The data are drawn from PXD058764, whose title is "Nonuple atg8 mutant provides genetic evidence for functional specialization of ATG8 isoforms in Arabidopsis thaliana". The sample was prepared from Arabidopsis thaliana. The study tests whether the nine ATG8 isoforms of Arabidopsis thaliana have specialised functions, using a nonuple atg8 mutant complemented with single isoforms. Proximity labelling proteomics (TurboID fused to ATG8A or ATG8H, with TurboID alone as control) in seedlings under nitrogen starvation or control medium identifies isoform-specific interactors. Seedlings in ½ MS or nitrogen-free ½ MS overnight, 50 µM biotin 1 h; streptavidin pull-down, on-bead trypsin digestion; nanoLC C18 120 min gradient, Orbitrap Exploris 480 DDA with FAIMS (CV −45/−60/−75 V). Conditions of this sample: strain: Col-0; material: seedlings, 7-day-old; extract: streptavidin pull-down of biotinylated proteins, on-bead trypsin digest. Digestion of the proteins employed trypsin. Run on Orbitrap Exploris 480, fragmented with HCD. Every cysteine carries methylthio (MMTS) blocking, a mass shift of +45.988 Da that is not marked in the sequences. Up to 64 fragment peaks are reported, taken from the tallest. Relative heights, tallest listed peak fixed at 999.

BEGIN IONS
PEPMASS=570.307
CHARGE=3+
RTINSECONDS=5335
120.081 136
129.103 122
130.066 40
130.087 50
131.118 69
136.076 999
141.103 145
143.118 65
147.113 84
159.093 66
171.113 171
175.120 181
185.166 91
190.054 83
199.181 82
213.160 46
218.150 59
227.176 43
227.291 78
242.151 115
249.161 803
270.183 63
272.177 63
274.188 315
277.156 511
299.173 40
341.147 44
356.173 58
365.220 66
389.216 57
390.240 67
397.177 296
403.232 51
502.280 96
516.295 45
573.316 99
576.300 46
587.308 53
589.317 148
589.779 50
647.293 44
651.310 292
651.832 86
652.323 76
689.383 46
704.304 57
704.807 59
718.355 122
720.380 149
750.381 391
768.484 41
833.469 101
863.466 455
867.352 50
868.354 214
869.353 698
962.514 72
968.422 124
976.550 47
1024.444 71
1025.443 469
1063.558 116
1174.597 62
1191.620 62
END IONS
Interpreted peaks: F immonium at 120.081; y1-H2O at 129.103; y1-NH3 at 130.087; Y immonium at 136.076; y1 at 147.113; y2 at 218.150; a2 at 249.161; b2 at 277.156; internal FAH at 356.173; y3 at 365.220; b3 at 390.240; y4 at 502.280; y5 at 573.316; y10-H2O++ at 587.308; y11-NH3++ at 651.832; y6 at 720.380; y7 at 833.469; y8 at 962.514; y9 at 1063.558; y10-NH3 at 1174.597; y10 at 1191.620
Top candidate: YLLQQTELFAHFAK (0.99)
Formula: C82H121N19O21; Calculated monoisotopic mass: 1707.8984 Da; Backbone bonds with an ion: 12 of 13; Precursor neutral mass: 1707.899 Da